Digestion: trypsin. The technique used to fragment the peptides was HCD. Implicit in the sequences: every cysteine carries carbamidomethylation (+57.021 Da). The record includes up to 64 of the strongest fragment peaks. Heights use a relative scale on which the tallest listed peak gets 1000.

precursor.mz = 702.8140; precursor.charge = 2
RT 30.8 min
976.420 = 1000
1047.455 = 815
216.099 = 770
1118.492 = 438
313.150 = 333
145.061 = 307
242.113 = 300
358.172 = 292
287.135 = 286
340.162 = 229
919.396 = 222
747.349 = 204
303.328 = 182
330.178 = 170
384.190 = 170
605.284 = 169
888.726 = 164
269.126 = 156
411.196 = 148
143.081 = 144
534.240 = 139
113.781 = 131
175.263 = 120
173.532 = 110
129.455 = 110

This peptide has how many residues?
16 amino acid residues.

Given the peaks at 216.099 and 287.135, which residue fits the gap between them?
gap=71.036; residue=alanine (A); residue mass=71.037

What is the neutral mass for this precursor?
1403.613 Da, found by subtracting 1.00728 from the m/z and multiplying the difference by 2.

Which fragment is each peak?
- y4+, 534.240
- y5+ +A, 605.284
- y7+ +AA, 747.349
- y9+ +GD, 919.396
- y10+ +G, 976.420
- y11+ +A, 1047.455
- y12+ +A, 1118.492
- b2+ +SG, 145.061
- b3+ +A, 216.099
- b4+ +A, 287.135
- b5+ +A, 358.172
- b4-H2O+, 269.126
- b5-H2O+, 340.162
- b6-H2O+, 411.196
- a5+, 330.178
- internal AA, 143.081

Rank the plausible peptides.
SGAAAAGGDAAAEEEK
Assignment confidence: confident

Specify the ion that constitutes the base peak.
The signal at m/z 976.420 corresponds to y10+, namely the last 10 residues (GGDAAAEEEK), charge 1+.

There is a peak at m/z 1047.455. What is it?
The peak at m/z 1047.455 is the ion y11+, which here means the last 11 residues (AGGDAAAEEEK), charge 1+.

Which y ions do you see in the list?
y4, y5, y7, y9, y10, y11 and y12.